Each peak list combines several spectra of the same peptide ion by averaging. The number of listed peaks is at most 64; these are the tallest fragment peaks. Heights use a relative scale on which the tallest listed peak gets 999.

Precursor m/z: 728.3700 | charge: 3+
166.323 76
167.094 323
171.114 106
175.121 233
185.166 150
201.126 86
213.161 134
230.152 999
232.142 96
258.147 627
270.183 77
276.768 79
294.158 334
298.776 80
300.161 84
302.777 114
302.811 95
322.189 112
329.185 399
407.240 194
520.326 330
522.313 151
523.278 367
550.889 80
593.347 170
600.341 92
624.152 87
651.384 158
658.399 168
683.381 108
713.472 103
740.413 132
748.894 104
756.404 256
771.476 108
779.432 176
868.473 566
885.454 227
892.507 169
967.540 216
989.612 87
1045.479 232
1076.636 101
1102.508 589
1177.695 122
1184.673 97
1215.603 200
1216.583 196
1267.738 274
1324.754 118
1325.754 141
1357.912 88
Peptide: [+58.0055]-HVLIYGAGVIGC[+57.0215]EYASIFR (99%)
Mods: carboxymethylation on the N-terminus and carbamidomethylation on C12; Calculated mass: 2182.0881 Da; Backbone bonds with an ion: 9 of 18; Order not shown by the fragments: H1-V9, S16-I17
Assigned peaks:
y1	175.121
y2	322.189
y4	522.313
y5	593.347
y6	756.404
y7	885.454
y8	1045.479
y9	1102.508
y10	1215.603
int(GVI)	270.183

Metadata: The sample originates from Escherichia coli. Fragmentation technique: HCD.